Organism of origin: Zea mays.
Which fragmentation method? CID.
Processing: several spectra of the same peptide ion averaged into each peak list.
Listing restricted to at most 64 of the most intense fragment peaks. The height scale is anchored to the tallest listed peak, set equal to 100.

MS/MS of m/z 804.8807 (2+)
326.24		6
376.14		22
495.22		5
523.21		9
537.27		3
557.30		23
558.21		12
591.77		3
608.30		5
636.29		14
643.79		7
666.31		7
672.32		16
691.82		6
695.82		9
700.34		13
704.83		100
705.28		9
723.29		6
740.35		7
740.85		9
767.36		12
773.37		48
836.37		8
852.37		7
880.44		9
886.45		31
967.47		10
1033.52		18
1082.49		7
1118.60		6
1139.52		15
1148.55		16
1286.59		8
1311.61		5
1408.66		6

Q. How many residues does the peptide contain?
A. 14 residues long.

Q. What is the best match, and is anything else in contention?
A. {"EAPYDFLTDGLPDR": "99%"}

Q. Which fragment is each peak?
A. 376.14 is int(PYD), 523.21 is int(PYDF), 557.30 is y5, 558.21 is b5-18, 636.29 is int(PYDFL), 672.32 is y6, 695.82 is y12-18^2, 704.83 is y12^2, 705.28 is b6-18, 723.29 is b6, 740.35 is y13^2, 740.85 is y13^2 iso1, 773.37 is y7, 836.37 is b7, 886.45 is y8, 1033.52 is y9, 1148.55 is y10, 1311.61 is y11, 1408.66 is y12

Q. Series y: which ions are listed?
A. y5, y6, y7, y8, y9, y10, y11, y12 and y13.

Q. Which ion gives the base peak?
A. Identity of m/z 704.83: y12^2 - the last 12 residues (PYDFLTDGLPDR), charge 2+.

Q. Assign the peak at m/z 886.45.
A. The peak at m/z 886.45 is assigned to y8, which represents the last 8 residues (LTDGLPDR), charge 1+.